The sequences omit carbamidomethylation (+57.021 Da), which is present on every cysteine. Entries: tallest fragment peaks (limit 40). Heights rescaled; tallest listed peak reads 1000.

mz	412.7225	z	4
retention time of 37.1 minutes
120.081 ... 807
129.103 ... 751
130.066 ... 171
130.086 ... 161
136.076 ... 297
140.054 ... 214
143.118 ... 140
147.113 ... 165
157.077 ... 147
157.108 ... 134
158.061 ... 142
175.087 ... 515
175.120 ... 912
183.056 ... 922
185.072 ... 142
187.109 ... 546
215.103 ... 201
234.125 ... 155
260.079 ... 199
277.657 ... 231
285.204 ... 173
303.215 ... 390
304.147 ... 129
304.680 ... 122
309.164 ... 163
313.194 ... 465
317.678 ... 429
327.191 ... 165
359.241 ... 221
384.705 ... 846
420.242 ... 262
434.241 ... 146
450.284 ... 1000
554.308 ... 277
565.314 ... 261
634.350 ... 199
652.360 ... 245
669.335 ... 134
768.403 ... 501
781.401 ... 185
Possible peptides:
1. RKPGDVDVEW(+15.99)FKR (confidence 0.90)
PTMs: oxidation on W10
Elemental formula: C74H114N22O21
Calculated monoisotopic mass: 1646.8529 Da
Error: +4.8 ppm
Share of listed intensity explained: 52%
Bonds covered: 9 of 12
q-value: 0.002
Peaks accounted for: y3 = 450.284; y1 = 175.120; b7++ = 384.705; imm(F) = 120.081; int(DV-CO) = 187.109; b7 = 768.403; y2 = 303.215; b5 = 554.308; y4 = 652.360; b5++ = 277.657; int(DV) = 215.103; y4-H2O = 634.350; y5 = 781.401; b2 = 285.204; b6++ = 327.191; b8++ = 434.241; y1-H2O = 157.108

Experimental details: Species in the dataset: Candidatus Kuenenia stuttgartensis and Candidatus Brocadia sapporoensis. Conditions of this sample: material: enrichment culture biomass. The proteins underwent trypsin digestion. Spectra were acquired by HCD fragmentation; the instrument was Q Exactive.